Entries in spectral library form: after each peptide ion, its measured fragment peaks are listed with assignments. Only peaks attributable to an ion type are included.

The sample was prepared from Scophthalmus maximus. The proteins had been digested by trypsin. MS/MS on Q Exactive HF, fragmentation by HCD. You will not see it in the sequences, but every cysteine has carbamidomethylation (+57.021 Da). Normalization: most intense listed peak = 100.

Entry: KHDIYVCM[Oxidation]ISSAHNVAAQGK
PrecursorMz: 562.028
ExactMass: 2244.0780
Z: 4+
mz: [110.071, 129.102, 133.043, 136.076, 147.113, 186.124, 201.124, 204.134, 266.163, 308.073, 329.172, 332.194, 356.193, 378.706, 381.187, 403.231, 412.723, 448.242, 458.722, 474.268, 491.756, 497.233, 532.236, 535.273, 573.340, 591.816, 633.337, 657.335, 665.332, 687.378, 713.347, 736.833, 745.349, 756.405, 794.882, 824.438, 916.438, 982.511, 1063.477, 1069.542]
I: [36, 35, 32, 56, 15, 9, 9, 35, 13, 15, 18, 12, 8, 13, 15, 20, 22, 9, 12, 33, 23, 29, 15, 100, 19, 56, 14, 60, 43, 27, 26, 10, 49, 30, 9, 17, 11, 12, 9, 16]
label: ["Imm-H", "y1-H2O", "Imm-C(cam)", "Imm-Y", "y1", "y2-H2O", "internal IS", "y2", "b2", "internal CM[Oxidation]", "b5++", "y3", "internal NVAA", "b6++", "b3", "y4", "y8++", "y9++", "b7++", "y5", "y10++", "y14+++", "b8++", "y11++", "y6", "y12++", "y13-CH4SO++", "b5", "y13++", "y7", "y14-CH4SO++", "y14-NH3++", "y14++", "b6", "y15++", "y8", "b7", "y10", "b8", "y11"]
How sure: 99%

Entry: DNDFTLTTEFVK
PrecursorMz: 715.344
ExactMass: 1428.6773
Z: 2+
mz: [120.081, 129.102, 130.086, 147.113, 187.145, 202.084, 212.068, 213.052, 215.140, 230.077, 246.183, 327.094, 328.077, 345.104, 364.151, 393.249, 522.296, 575.214, 623.342, 706.372, 724.389, 837.472, 938.521, 1067.578, 1085.588, 1200.616]
I: [56, 25, 12, 35, 7, 8, 10, 10, 8, 47, 12, 9, 21, 80, 5, 19, 11, 6, 22, 12, 62, 65, 100, 5, 37, 27]
label: ["Imm-F", "y1-H2O", "y1-NH3", "y1", "internal TL-CO", "a2", "b2-H2O", "b2-NH3", "internal TL", "b2", "y2", "b3-H2O", "b3-NH3", "b3", "internal DFT", "y3", "y4", "b5-H2O", "y5", "y6-H2O", "y6", "y7", "y8", "y9-H2O", "y9", "y10"]
How sure: 99%

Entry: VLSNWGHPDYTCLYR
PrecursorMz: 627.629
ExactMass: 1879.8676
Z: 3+
mz: [110.071, 136.076, 159.092, 173.130, 175.118, 185.165, 195.089, 201.124, 213.159, 544.247, 612.777, 641.292, 712.342, 734.326, 791.347, 791.848, 826.353, 834.865, 875.410, 882.894, 891.411, 1087.490, 1224.531, 1281.560]
I: [35, 33, 12, 6, 24, 91, 11, 9, 23, 12, 16, 14, 7, 16, 12, 18, 8, 90, 14, 10, 25, 100, 6, 7]
label: ["Imm-H", "Imm-Y", "Imm-W", "internal LS-CO", "y1", "a2", "internal GH", "internal LS", "b2", "y8++", "y9++", "y10++", "y5", "y11++", "y12++", "y12++ isotope", "y13-NH3++", "y13++", "y6", "y14-NH3++", "y14++", "y8", "y9", "y10"]
How sure: 99%

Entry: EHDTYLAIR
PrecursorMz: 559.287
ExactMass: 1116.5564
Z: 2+
mz: [110.071, 136.076, 158.093, 175.119, 239.114, 249.098, 253.095, 267.109, 271.176, 288.202, 359.239, 364.125, 382.133, 472.324, 485.758, 494.765, 550.282, 628.234, 635.391, 736.436, 812.362, 851.462]
I: [26, 14, 4, 35, 9, 53, 5, 36, 5, 18, 17, 21, 12, 21, 7, 32, 49, 5, 23, 42, 4, 100]
label: ["Imm-H", "Imm-Y", "y1-NH3", "y1", "a2", "b2-H2O", "internal HD", "b2", "y2-NH3", "y2", "y3", "b3-H2O", "b3", "y4", "y8-H2O++", "y8++", "prec-H2O++", "b5-H2O", "y5", "y6", "b7-H2O", "y7"]
How sure: 99%